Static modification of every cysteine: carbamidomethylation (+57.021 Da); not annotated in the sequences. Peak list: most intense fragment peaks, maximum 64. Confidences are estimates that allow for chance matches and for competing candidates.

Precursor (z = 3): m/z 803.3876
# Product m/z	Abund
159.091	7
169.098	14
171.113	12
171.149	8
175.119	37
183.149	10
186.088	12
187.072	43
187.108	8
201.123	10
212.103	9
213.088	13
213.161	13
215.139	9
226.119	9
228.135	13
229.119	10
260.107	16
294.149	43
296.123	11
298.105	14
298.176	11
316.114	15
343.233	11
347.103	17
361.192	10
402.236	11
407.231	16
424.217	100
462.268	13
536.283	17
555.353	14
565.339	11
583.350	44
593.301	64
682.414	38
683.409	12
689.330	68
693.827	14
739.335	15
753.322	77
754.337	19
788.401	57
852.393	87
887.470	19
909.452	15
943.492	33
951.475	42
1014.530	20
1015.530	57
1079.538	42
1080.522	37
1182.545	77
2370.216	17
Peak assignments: y(2) +M(ox)K at 294.149, y(3) +L at 407.231, y(4) +E at 536.283, y(5) +G at 593.301, y(6) +C at 753.322, y(7) +V at 852.393, y(8) +V at 951.475, y(10) +GA at 1079.538, b(2) +AP at 169.098, b(6) at 583.350, b(7) +V at 682.414, b(9) +M(ox)N at 943.492, b(10) +A at 1014.530, y(3)-CH4SO at 343.233, y(6)-CH4SO at 689.330, y(7)-CH4SO at 788.401, y(8)-CH4SO at 887.470, y(10)-CH4SO at 1015.530, b(6)-H2O at 565.339, a(6) at 555.353, int GAV at 228.135, int GEE-H2O at 298.105, int PLS at 298.176, int GEE at 316.114, int CGE at 347.103
Suggested sequence: APLSTIVM(ox)NAGEEGAVVCGELM(ox)K [99%]
Calculated mass: 2407.1433 Da
Share of listed intensity explained: 59%
Cleavages seen: 13 of 22
From protein: Mitochondrial chaperonin (HSP60, B5YLQ5)
Protein positions: 452-474
Order not shown by the fragments: A1-P2, L3-I6, M8-N9, G11-E13, G14-A15, M22-K23

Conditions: Conditions of this sample: organism: Thalassiosira pseudonana; strain: CCMP1335; material: whole cells; treatment: cobalt added (no zinc); time: log phase; medium: EDTA-buffered trace metal seawater medium. Protein cleavage by trypsin. The instrument used was Q Exactive.